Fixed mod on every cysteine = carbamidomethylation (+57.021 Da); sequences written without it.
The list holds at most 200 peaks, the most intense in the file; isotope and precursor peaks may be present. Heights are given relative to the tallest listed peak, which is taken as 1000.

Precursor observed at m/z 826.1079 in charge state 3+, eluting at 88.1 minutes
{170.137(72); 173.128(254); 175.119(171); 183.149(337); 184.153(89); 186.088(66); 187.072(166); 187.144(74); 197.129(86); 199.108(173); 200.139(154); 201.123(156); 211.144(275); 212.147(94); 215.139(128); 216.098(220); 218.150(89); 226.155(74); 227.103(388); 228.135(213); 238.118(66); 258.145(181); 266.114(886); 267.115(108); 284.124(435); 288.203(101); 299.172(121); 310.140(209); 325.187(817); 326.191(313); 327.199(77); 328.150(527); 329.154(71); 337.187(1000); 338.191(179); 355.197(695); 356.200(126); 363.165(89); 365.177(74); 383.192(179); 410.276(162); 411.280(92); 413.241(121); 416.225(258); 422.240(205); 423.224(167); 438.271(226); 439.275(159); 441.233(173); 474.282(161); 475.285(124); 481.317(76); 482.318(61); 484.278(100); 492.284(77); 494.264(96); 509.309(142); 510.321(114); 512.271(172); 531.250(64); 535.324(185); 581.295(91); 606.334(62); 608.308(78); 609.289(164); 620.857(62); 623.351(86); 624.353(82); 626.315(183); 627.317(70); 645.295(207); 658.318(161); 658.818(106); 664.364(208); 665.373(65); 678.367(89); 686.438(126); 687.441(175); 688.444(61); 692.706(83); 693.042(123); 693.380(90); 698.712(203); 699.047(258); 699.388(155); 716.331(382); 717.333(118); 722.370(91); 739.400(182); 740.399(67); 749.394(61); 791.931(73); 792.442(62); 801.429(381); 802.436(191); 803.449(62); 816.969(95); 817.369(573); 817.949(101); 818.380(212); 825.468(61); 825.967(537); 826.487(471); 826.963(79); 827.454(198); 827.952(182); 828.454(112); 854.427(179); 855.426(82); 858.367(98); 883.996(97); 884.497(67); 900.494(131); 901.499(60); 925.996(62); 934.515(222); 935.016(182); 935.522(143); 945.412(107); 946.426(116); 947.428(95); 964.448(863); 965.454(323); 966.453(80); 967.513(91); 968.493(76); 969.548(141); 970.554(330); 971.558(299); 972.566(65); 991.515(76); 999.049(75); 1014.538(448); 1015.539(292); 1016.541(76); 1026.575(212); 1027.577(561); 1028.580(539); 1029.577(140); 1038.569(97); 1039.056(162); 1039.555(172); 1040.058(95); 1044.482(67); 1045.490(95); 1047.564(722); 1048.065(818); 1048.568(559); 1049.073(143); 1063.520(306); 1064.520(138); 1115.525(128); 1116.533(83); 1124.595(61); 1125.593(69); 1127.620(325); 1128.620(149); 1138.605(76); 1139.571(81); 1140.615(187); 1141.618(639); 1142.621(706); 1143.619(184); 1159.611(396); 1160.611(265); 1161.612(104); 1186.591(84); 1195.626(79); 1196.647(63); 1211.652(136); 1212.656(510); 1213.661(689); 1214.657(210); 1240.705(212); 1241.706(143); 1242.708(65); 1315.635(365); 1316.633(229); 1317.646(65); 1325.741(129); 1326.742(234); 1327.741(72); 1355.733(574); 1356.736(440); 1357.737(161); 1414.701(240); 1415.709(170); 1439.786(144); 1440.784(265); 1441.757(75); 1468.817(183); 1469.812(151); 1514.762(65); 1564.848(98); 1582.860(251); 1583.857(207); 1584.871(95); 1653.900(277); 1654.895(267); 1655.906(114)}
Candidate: EGPVPETIANIDLINVHELGFAK (confidence 0.99)
Mods: none
Calculated monoisotopic mass: 2475.3009 Da
Intensity explained: 37%
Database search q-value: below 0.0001
From protein: Uncharacterized protein (Esi_0246_0023, D7FT84)
Location: 214-236
Taxon: Ectocarpus siliculosus
Residues whose order the peaks leave open: E1-G2, P5-E6, G20-F21, A22-K23
Peak identities: b2 = 187.072, y2-H2O = 200.139, y2-NH3 = 201.123, y2 = 218.150, b3-H2O = 266.114, b3-H2O iso1 = 267.115, b3 = 284.124, int(IAN) = 299.172, int(PET-H2O) = 310.140, int(PET) = 328.150, int(PET) iso1 = 329.154, a4 = 355.197, a4 iso1 = 356.200, b4 = 383.192, y4 = 422.240, int(PVPE) = 423.224, int(PETI) = 441.233, int(PETIA) = 512.271, y5 = 535.324, a6 = 581.295, b6 = 609.289, y11 2+ = 620.857, int(PETIAN) = 626.315, int(PETIAN) iso1 = 627.317, y6 = 664.364, y6 iso1 = 665.373, y12 2+ = 678.367, y14 2+ = 791.931, y7 = 801.429, y7 iso1 = 802.436, y16 2+ = 883.996, y16 2+ iso1 = 884.497, y8 = 900.494, y8 iso1 = 901.499, y17-NH3 2+ = 925.996, y17 2+ = 934.515, y17 2+ iso1 = 935.016, y17 2+ iso2 = 935.522, y9 = 1014.538, y9 iso1 = 1015.539, y9 iso2 = 1016.541, y19-H2O 2+ = 1038.569, y19-NH3 2+ = 1039.056, y19-NH3 2+ iso1 = 1039.555, y19-NH3 2+ iso2 = 1040.058, y19 2+ = 1047.564, y19 2+ iso1 = 1048.065, y19 2+ iso2 = 1048.568, y19 2+ iso3 = 1049.073, y10 = 1127.620, y10 iso1 = 1128.620, y11 = 1240.705, y11 iso1 = 1241.706, y11 iso2 = 1242.708, y12 = 1355.733, y12 iso1 = 1356.736, y12 iso2 = 1357.737, y13 = 1468.817, y13 iso1 = 1469.812, y14-H2O = 1564.848, y14 = 1582.860, y14 iso1 = 1583.857, y14 iso2 = 1584.871, y15 = 1653.900, y15 iso1 = 1654.895, y15 iso2 = 1655.906
Probably co-isolated: SLGISPFHEFAEVVFTANDSGPR (3+), giving y1 = 175.119, b3 = 258.145, y4 = 416.225, y5 = 531.250, y6 = 645.295, y7 = 716.331, y9 = 964.448, y10 = 1063.520, b11 = 1186.591, b12 = 1315.635, b13 = 1414.701

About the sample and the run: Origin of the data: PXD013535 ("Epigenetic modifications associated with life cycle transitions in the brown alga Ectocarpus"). Species sampled: Ectocarpus siliculosus. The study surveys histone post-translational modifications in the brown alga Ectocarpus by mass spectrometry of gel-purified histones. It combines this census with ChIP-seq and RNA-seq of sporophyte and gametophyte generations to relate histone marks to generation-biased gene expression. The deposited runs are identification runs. The sample: strain: Ec32; material: histones from isolated nuclei; extract: acid-extracted histones, SDS-PAGE gel band, protease digest. The peptides come from proteins digested with trypsin. Instrument: Q Exactive HF-X (fragmentation by HCD).